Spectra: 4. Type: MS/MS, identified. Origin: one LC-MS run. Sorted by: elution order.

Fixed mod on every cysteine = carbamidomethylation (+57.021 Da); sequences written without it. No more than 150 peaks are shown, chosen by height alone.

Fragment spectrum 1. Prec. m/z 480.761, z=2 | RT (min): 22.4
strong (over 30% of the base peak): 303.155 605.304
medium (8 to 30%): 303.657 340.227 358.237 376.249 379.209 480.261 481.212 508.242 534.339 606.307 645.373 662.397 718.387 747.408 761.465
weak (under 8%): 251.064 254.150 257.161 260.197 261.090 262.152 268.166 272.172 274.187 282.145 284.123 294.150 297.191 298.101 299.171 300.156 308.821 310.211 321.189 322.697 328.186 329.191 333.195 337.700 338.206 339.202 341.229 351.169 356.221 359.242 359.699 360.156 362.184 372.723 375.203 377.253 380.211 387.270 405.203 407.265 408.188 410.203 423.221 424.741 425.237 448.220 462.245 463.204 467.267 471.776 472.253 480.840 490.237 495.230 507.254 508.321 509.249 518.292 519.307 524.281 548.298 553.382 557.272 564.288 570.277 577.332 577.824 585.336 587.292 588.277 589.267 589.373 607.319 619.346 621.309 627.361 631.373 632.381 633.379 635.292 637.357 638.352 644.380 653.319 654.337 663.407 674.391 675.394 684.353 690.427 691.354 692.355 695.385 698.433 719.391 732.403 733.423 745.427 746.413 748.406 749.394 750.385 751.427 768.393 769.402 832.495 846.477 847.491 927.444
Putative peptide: ELLPEGFR, 95%
Assigned peaks:
- int. PEG, 284.123
- y5-18(2+), 294.150
- y5(2+), 303.155
- y5(2+)+i, 303.657
- b3-18, 338.206
- b3, 356.221
- y6(2+), 359.699
- y3-17, 362.184
- y3, 379.209
- y3+i, 380.211
- prec-17(2+), 472.253
- y4-18, 490.237
- y5-18, 587.292
- y5-17, 588.277
- y5, 605.304
- y5+i, 606.307
- y6, 718.387
- y6+i, 719.391
- b7-18, 768.393
- b7-18+i, 769.402
Probably co-isolated: EAVQFLVR, 2+, precursor 481.28. Ions: y2 274.187, b3 300.156, y3 387.270, y4 534.339, y5 662.397, y6 761.465

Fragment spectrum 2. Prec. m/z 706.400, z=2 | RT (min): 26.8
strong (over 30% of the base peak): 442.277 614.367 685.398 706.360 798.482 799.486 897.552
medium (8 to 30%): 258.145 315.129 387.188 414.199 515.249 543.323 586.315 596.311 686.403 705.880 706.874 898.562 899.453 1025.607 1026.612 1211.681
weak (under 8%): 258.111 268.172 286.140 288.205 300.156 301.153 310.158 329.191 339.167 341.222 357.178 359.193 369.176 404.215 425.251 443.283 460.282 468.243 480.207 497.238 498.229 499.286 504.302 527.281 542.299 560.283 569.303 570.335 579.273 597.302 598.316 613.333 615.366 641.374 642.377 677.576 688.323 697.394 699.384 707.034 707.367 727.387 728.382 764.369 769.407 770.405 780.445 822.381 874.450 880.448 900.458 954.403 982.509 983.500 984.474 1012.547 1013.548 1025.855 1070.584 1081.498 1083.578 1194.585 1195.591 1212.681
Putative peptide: SLGEQVLAATPGLR, 99%
Assigned peaks:
- int. EQ, 258.111
- b3, 258.145
- y2, 288.205
- int. LGE, 300.156
- int. GEQ, 315.129
- int. EQV-18, 339.167
- int. EQV, 357.178
- a4, 359.193
- b4-18, 369.176
- b4, 387.188
- int. GEQV, 414.199
- y4-17, 425.251
- y4, 442.277
- y4+i, 443.283
- b5-18, 497.238
- y10-18(2+), 504.302
- b5, 515.249
- y5, 543.323
- b6-18, 596.311
- y6, 614.367
- y6+i, 615.366
- y7, 685.398
- y7+i, 686.403
- prec-18(2+), 697.394
- b7, 727.387
- y8, 798.482
- y8+i, 799.486
- y9, 897.552
- y9+i, 898.562
- y10, 1025.607
- y10+i, 1026.612
- y12, 1211.681
- y12+i, 1212.681

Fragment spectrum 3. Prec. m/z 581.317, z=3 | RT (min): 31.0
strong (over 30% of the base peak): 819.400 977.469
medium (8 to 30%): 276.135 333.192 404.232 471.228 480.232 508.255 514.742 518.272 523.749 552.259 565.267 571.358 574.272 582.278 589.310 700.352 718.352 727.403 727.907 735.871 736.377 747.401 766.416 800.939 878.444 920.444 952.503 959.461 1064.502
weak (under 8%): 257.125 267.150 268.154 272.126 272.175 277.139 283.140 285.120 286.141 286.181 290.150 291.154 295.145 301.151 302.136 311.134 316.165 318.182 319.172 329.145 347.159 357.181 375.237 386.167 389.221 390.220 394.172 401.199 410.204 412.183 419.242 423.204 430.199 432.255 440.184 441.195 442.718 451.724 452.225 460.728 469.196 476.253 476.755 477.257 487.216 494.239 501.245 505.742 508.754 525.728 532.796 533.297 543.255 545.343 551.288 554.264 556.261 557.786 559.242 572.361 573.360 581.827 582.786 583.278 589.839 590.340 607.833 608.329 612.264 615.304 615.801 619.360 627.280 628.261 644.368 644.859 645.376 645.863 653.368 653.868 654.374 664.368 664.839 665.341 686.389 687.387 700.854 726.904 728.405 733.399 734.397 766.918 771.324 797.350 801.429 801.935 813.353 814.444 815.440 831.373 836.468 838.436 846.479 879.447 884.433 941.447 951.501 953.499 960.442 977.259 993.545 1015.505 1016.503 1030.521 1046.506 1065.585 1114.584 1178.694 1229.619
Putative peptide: AAFFQIIHQDPVLSR, 90%
Assigned peaks:
- y5(2+), 286.181
- b3, 290.150
- b3+i, 291.154
- y3, 375.237
- y8(2+), 476.253
- y8(2+)+i, 476.755
- y8(2+)+2i, 477.257
- y9(2+), 532.796
- y5, 571.358
- y5+i, 572.361
- y5+2i, 573.360
- y11-18(2+), 644.368
- y11-17(2+), 644.859
- y11(2+), 653.368
- y6, 686.389
- y12(2+), 726.904
- y7, 814.444
- y7+i, 815.440
- y8, 951.501
- y8+i, 952.503
- y8+2i, 953.499

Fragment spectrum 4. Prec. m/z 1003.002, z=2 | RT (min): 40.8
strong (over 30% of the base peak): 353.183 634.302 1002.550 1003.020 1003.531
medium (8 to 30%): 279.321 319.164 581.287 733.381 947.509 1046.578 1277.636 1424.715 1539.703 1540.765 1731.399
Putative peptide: [Gln->pyro-Glu]-QLAGLDFCAVTLVSEVDGK, 90%
Assigned peaks:
- y3, 319.164
- b4, 353.183
- b6, 581.287
- y6, 634.302
- y7, 733.381
- y9, 947.509
- y10, 1046.578
- y12, 1277.636
- y13, 1424.715

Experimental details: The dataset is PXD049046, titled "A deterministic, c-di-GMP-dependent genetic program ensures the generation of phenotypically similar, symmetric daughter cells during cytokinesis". Organism of origin: Myxococcus xanthus. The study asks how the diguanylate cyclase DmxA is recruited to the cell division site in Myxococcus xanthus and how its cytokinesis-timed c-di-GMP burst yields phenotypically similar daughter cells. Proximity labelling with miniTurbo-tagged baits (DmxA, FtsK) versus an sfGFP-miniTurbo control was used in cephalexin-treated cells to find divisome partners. Sample details: material: cells; treatment: biotin 100 µM and cephalexin 35 µg/ml; time: 4 h; medium: 1% CTT liquid medium; extract: streptavidin enrichment of biotinylated proteins, on-bead tryptic digest. Protein cleavage by trypsin. Note that the data were acquired on Orbitrap Exploris 480 with HCD fragmentation.